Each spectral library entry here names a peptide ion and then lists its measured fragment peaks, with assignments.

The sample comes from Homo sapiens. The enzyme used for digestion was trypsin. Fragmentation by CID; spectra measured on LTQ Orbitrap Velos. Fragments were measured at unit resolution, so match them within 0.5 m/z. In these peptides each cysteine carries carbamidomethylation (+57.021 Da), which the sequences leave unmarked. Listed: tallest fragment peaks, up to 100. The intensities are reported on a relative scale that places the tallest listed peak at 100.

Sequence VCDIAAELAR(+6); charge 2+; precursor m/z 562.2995
> 181.13		2.7 [y1]
> 185.09		1.1
> 201.18		1.6
> 229.11		1.2
> 232.06		1.8
> 243.08		7.8 [b2-NH3]
> 251.53		1.0
> 252.27		2.3 [y2]
> 258.13		1.0
> 260.15		16.2 [b2]
> 276.09		6.2
> 284.16		3.6
> 303.39		1.1
> 326.26		1.0
> 328.30		1.6
> 348.29		1.4
> 355.27		1.0
> 361.22		1.5
> 362.39		1.2
> 365.33		8.4 [y3]
> 366.38		1.1 [y3 isotope]
> 375.17		33.9 [b3]
> 376.30		5.6 [b3 isotope]
> 389.30		9.0
> 390.25		1.6
> 400.24		1.3
> 432.08		1.4
> 443.18		1.2
> 446.23		2.4
> 460.17		25.4 [a4]
> 461.18		3.8
> 467.49		1.1
> 472.66		1.2
> 483.07		1.4
> 488.19		10.8 [b4]
> 489.12		3.1 [b4 isotope]
> 493.29		1.4
> 494.27		19.6 [y4]
> 495.34		3.2 [y4 isotope]
> 497.39		1.1
> 503.93		1.8
> 509.55		1.4
> 512.68		16.0 [y9 2+]
> 513.29		9.2
> 514.18		3.0
> 529.49		1.2
> 530.49		1.3
> 531.24		7.9 [a5]
> 534.35		1.1
> 535.87		1.2
> 565.31		4.8 [y5]
> 566.44		1.4 [y5 isotope]
> 575.44		1.1
> 585.22		1.3
> 602.38		1.2
> 605.58		1.1
> 611.05		1.1
> 619.31		1.1
> 630.39		5.2 [b6]
> 631.36		1.1 [b6 isotope]
> 635.34		4.3
> 636.36		100.0 [y6]
> 637.32		22.2 [y6 isotope]
> 671.28		1.6
> 671.98		1.0
> 679.56		1.1
> 681.65		1.2
> 735.59		1.5
> 736.70		1.4
> 738.45		1.2
> 741.36		1.3
> 743.54		1.1
> 749.50		25.0 [y7]
> 750.45		6.3 [y7 isotope]
> 759.24		1.2
> 760.37		2.5
> 782.53		1.1
> 852.86		1.4
> 863.44		3.7
> 864.45		71.0 [y8]
> 865.46		31.1 [y8 isotope]
> 872.42		2.3 [b8]
> 873.41		2.3
> 943.51		1.3
> 944.44		1.4
> 1024.43		5.9 [y9]
> 1025.43		1.3 [y9 isotope]
P(correct): 99%

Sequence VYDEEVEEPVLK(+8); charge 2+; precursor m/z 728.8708
> 235.08		6.8 [a2]
> 263.13		6.8 [b2]
> 268.22		5.2 [y2]
> 310.31		4.5
> 374.15		11.7
> 378.17		9.5 [b3]
> 437.23		11.0
> 455.18		4.6
> 464.28		75.9 [y4]
> 465.34		8.0 [y4 isotope]
> 466.37		4.6
> 469.31		4.3
> 473.21		7.1
> 479.11		5.7 [a4]
> 489.22		4.4 [b4-H2O]
> 507.17		7.0 [b4]
> 518.02		6.2
> 519.14		4.5
> 537.15		10.2
> 554.38		4.5
> 568.30		11.4
> 572.17		5.7
> 575.23		20.3 [y5-H2O]
> 576.31		4.9
> 585.98		5.1
> 591.16		9.4
> 592.13		6.8
> 593.34		41.3 [y5]
> 594.46		5.4 [y5 isotope]
> 605.27		5.2
> 606.54		6.8
> 608.31		8.0
> 610.17		6.0
> 613.68		7.6
> 618.22		9.3 [b5-H2O]
> 619.14		6.0
> 620.21		4.8
> 636.18		24.0 [b5]
> 637.33		6.7 [b5 isotope]
> 667.40		5.0
> 670.60		5.6
> 672.43		4.8
> 675.73		11.9
> 676.49		16.0
> 679.10		5.8
> 681.73		16.8
> 684.45		6.1
> 687.06		4.3
> 687.95		11.5
> 690.31		9.4
> 693.54		100.0
> 694.35		31.0
> 697.50		6.3
> 700.50		4.8
> 701.22		4.4
> 704.39		7.7 [y6-H2O]
> 736.35		5.6
> 747.19		4.3
> 748.10		5.3
> 765.28		4.5
> 766.46		4.3
> 786.48		4.3
> 799.09		5.5
> 802.50		4.2
> 804.32		4.3
> 812.38		7.9
> 818.57		6.1
> 821.43		98.6 [y7]
> 822.41		27.2 [y7 isotope]
> 829.77		11.2
> 832.64		9.2
> 846.28		9.3 [b7-H2O]
> 847.36		10.3
> 851.38		5.8
> 853.53		4.4
> 864.31		8.3 [b7]
> 865.33		12.0
> 878.57		6.3
> 888.05		4.2
> 894.61		7.0
> 896.46		4.9
> 932.45		6.7 [y8-H2O]
> 933.37		4.3
> 949.47		5.0
> 950.49		43.6 [y8]
> 951.49		20.3 [y8 isotope]
> 975.16		5.8
> 993.31		23.4 [b8]
> 994.37		13.6 [b8 isotope]
> 1079.45		18.8 [y9]
> 1080.47		9.1 [y9 isotope]
> 1155.43		4.8
> 1156.49		4.4
> 1176.61		5.4 [y10-H2O]
> 1189.48		6.8 [b10]
> 1194.49		61.9 [y10]
> 1195.48		36.1 [y10 isotope]
> 1302.58		11.7 [b11]
> 1303.52		9.6 [b11 isotope]
> 1357.67		6.0 [y11]
P(correct): 98%

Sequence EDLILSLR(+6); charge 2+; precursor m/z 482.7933
> 181.13		2.2 [y1]
> 227.08		2.8 [b2-H2O]
> 239.24		1.1
> 245.06		2.7 [b2]
> 284.36		1.1
> 294.22		7.6 [y2]
> 304.29		2.1
> 311.28		2.3
> 312.23		4.5
> 313.22		2.9
> 325.07		1.3
> 338.37		1.3
> 340.06		6.9 [b3-H2O]
> 341.06		1.2
> 346.27		1.9
> 352.29		1.7
> 353.22		1.2
> 358.19		8.4 [b3]
> 364.29		1.4
> 368.42		1.6
> 369.24		1.5
> 370.23		1.7
> 371.26		1.6
> 377.32		1.5
> 379.19		1.1
> 380.33		2.2
> 381.28		48.4 [y3]
> 382.36		3.3 [y3 isotope]
> 383.29		1.2
> 389.31		1.3
> 390.26		1.4
> 393.28		1.4
> 395.16		1.7
> 398.08		1.5
> 398.91		1.5
> 406.36		1.4
> 407.30		3.8
> 408.26		2.1
> 409.29		1.9
> 418.27		1.1
> 419.35		1.7
> 421.29		1.4
> 423.18		1.5
> 424.36		2.5
> 425.25		24.4
> 426.26		3.1
> 435.29		1.9
> 436.22		7.2
> 437.18		12.9
> 438.26		5.2
> 439.35		1.5
> 442.24		1.3
> 443.24		4.5 [a4]
> 446.21		3.5
> 447.24		4.9
> 448.03		2.4
> 448.90		1.3
> 449.92		1.6
> 450.77		1.7
> 451.61		2.0
> 453.17		39.8 [b4-H2O]
> 454.17		6.5 [b4-H2O isotope]
> 455.26		4.6
> 456.18		1.2
> 476.39		1.3
> 493.19		4.5
> 494.27		100.0 [y4]
> 495.26		10.3 [y4 isotope]
> 501.25		1.6
> 538.21		1.9
> 545.10		1.2
> 552.17		1.1
> 556.33		1.1
> 566.21		17.7 [b5-H2O]
> 567.22		3.3 [b5-H2O isotope]
> 570.24		1.1
> 572.88		1.8
> 584.27		2.6 [b5]
> 596.24		1.6
> 599.49		1.2
> 601.37		2.0
> 607.39		17.2 [y5]
> 608.45		1.5 [y5 isotope]
> 616.81		1.6
> 620.94		2.4
> 623.11		1.3
> 629.96		1.6
> 635.31		1.7
> 640.27		1.3
> 648.31		2.3
> 649.41		2.6
> 650.40		1.8
> 653.29		2.7 [b6-H2O]
> 658.77		1.2
> 665.43		1.7
> 666.35		1.3
> 720.51		5.5 [y6]
> 727.31		1.3
> 748.35		1.7
> 763.55		1.3
P(correct): 99%

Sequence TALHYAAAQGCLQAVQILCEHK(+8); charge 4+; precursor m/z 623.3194
> 391.37		6.4
> 400.41		7.3
> 455.51		6.5
> 464.49		6.7
> 470.25		8.1
> 480.08		6.0
> 490.23		12.7
> 498.50		6.8
> 501.43		6.6
> 508.30		8.4
> 516.51		6.6
> 517.32		5.6
> 518.28		7.6
> 522.11		7.5
> 525.38		5.8
> 528.82		10.5
> 534.41		6.5
> 553.32		9.9
> 556.46		6.0
> 558.71		17.3
> 560.11		9.5
> 561.81		5.9
> 563.10		6.6
> 564.40		7.9
> 566.39		16.4
> 567.41		10.5
> 568.40		5.6
> 570.95		10.5
> 573.06		6.3
> 574.13		8.4
> 576.60		10.3
> 577.25		9.4
> 580.03		6.6
> 581.02		6.2
> 582.63		7.1
> 587.38		8.4
> 588.55		34.0 [y15 3+]
> 589.33		10.0
> 591.36		6.3
> 592.65		14.0
> 593.35		14.1
> 596.57		20.4
> 597.37		13.5
> 641.27		5.7
> 648.82		6.1
> 657.37		9.3 [b6]
> 660.82		6.5
> 667.38		5.6
> 674.04		24.0 [y11 2+]
> 675.05		8.7
> 676.56		5.6
> 678.71		6.3
> 680.54		7.0
> 698.31		9.0
> 710.45		6.7
> 719.30		11.2
> 720.13		7.2
> 728.25		29.0 [b7]
> 729.28		13.6 [b7 isotope]
> 731.40		14.5
> 732.46		14.6
> 735.98		9.8
> 738.90		6.3
> 740.53		6.0
> 750.88		8.7
> 752.42		14.1
> 753.98		27.2 [y12 2+]
> 755.01		8.0
> 756.17		30.2
> 757.55		6.5
> 758.40		6.2
> 761.97		17.9
> 763.14		17.3
> 764.45		9.3
> 766.64		5.8
> 773.30		14.7
> 774.30		12.2
> 775.35		5.6
> 780.45		14.6
> 781.41		10.6
> 782.59		100.0 [y13 2+]
> 783.49		27.5
> 798.07		9.7
> 799.34		16.2 [b8]
> 800.31		9.3 [b8 isotope]
> 807.26		8.7 [y6]
> 819.22		9.4
> 828.00		7.6
> 832.38		8.1
> 834.52		8.5
> 838.09		19.5
> 839.68		6.5
> 846.56		16.7 [y14 2+]
> 847.50		6.1
> 864.97		6.0
> 905.57		6.3
> 906.51		7.6
> 933.50		14.4
> 1032.50		15.8
> 1033.50		7.2
P(correct): 99%